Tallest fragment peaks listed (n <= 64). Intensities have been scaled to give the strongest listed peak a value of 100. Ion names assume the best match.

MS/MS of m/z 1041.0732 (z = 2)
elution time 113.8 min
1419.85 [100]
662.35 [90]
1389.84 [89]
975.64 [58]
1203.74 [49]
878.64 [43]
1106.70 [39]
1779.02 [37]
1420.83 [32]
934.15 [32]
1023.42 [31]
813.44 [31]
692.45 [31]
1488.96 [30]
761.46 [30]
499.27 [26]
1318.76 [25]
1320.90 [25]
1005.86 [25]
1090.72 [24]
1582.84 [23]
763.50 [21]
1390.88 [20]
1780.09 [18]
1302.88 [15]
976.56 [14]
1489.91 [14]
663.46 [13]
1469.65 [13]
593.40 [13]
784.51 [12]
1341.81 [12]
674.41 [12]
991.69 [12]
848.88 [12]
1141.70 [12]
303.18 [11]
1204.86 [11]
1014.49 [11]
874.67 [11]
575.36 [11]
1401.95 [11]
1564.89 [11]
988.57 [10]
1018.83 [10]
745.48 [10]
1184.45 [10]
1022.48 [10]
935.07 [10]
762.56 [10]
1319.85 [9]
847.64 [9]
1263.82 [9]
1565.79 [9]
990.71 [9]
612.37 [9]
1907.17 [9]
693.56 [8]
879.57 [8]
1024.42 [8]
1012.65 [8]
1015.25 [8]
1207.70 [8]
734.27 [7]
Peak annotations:
| m/z | ion |
|---|---|
| 303.18 | y2 |
| 575.36 | b6-H2O |
| 593.40 | b6 |
| 662.35 | y5 |
| 663.46 | y5 isotope |
| 674.41 | b7-H2O |
| 692.45 | b7 |
| 693.56 | b7 isotope |
| 745.48 | b8-H2O |
| 761.46 | y6 |
| 762.56 | y6 isotope |
| 763.50 | b8 |
| 813.44 | y14^2 |
| 874.67 | y7 |
| 878.64 | b9 |
| 879.57 | b9 isotope |
| 934.15 | y17^2 |
| 975.64 | y8 |
| 976.56 | y8 isotope |
| 990.71 | y18^2 |
| 991.69 | b10 |
| 1090.72 | y9 |
| 1106.70 | b11 |
| 1203.74 | y10 |
| 1204.86 | y10 isotope |
| 1207.70 | b12 |
| 1318.76 | y11 |
| 1319.85 | y11 isotope |
| 1320.90 | b13 |
| 1389.84 | y12 |
| 1390.88 | y12 isotope |
| 1419.85 | b14 |
| 1420.83 | b14 isotope |
| 1488.96 | y13 |
| 1489.91 | y13 isotope |
| 1779.02 | b17 |
| 1780.09 | b17 isotope |
| 1907.17 | b18 |
Match: TIGLAHVADLDTIVPFDKR
Estimated confidence: high
Modified residues: none; Matched intensity: 76%; Bond coverage: 14 of 18; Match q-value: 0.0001

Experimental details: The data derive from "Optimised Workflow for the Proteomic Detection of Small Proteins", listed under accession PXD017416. Species: Bacillus subtilis subsp. subtilis str. 168. enzyme=trypsin. Fragmentation mode: CID. Fragments were measured at unit resolution, so match them within 0.5 m/z.